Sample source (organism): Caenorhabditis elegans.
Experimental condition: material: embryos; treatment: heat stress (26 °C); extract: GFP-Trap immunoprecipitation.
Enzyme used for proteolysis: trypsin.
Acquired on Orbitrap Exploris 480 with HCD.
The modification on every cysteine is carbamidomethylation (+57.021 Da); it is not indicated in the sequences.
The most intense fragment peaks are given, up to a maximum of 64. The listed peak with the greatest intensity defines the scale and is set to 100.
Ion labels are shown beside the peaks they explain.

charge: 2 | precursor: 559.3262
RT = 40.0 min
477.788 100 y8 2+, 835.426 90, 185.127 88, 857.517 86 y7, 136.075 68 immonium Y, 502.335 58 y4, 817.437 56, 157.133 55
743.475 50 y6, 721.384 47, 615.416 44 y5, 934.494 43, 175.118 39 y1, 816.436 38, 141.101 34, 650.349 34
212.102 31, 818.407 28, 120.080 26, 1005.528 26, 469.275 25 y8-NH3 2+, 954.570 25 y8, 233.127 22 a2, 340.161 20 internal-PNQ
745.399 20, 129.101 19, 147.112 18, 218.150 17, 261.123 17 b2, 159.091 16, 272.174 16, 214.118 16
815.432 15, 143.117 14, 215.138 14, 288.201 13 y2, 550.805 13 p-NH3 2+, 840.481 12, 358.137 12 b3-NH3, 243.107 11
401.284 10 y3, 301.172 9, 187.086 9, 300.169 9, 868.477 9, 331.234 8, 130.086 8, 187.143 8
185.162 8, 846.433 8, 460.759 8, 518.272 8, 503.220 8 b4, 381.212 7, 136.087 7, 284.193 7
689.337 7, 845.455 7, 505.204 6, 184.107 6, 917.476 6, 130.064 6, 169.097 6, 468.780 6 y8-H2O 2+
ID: YPNQITLLR
Certainty: 90%
Other possibilities: none
PTMs: none
Theoretical neutral mass: 1116.6291 Da
Precursor error: +7.8 ppm
Backbone bonds with an ion: 8 of 8
Source protein: Serine/threonine-protein phosphatase 6 catalytic subunit (pph-6, Q09496)
Observed mass: 1116.638 Da